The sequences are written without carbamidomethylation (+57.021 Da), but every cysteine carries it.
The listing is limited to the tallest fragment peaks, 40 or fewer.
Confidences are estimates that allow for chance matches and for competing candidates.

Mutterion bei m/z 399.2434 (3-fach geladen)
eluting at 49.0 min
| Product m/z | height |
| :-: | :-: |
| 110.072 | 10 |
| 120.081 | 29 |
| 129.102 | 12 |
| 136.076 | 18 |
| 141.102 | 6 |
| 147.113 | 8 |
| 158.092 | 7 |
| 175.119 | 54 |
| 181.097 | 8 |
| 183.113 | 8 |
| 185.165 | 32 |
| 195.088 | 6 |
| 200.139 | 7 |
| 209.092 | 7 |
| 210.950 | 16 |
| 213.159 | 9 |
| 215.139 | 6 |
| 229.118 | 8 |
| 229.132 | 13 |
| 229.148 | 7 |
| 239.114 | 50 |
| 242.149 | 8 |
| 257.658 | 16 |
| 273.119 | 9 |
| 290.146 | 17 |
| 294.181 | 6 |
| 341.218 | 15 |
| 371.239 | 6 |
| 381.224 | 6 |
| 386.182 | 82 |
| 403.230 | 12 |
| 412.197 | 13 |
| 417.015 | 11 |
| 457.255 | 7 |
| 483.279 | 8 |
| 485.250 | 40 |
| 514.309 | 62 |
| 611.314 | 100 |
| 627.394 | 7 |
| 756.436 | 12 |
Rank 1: VIQVEIPK(+114.04)R
Match confidence: 99%
Mods: a diglycine remnant of ubiquitin on K8
Mass error: -0.1 ppm
Intensity explained: 29%
Backbone bonds with an ion: 6 of 8
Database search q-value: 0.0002
Protein: Pleckstrin homology-like domain (A0A0F7SMT2)
Identified fragments:
158.09,y1-NH3
175.12,y1
185.17,a2
213.16,b2
257.66,y3 2+
341.22,b3
483.28,y7-H2O 2+
514.31,y3
627.39,y4
756.44,y5

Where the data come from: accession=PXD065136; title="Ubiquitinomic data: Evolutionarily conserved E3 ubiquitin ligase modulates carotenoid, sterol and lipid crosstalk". The specimen is from Phaffia rhodozyma. Sample conditions: strain: CBS 6938; genotype: wild type; material: cells; time: 12 h culture; extract: K-ε-GG ubiquitin remnant peptide enrichment. Protease for the digest: trypsin. Acquired on Q Exactive HF-X with HCD.